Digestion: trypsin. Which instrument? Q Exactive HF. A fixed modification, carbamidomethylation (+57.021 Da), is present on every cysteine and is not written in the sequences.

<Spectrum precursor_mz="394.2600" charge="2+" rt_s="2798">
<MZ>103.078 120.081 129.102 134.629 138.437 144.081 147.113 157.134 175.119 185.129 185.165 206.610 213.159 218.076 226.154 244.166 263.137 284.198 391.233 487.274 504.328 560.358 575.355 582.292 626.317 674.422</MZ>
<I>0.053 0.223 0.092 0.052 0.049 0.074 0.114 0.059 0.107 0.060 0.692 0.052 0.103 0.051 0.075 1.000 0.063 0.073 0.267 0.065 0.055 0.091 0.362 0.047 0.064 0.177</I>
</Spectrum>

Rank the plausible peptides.
IVALFPK - very likely, 90%

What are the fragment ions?
147.113 (y1 +K) | 244.166 (y2 +P) | 391.233 (y3 +F) | 575.355 (y5 +AL) | 674.422 (y6 +V) | 213.159 (b2 +IV) | 284.198 (b3 +A) | 129.102 (y1-H2O) | 226.154 (y2-H2O) | 185.165 (a2) | 157.134 (int. AL-CO) | 185.129 (int. AL) | 120.081 (imm. F)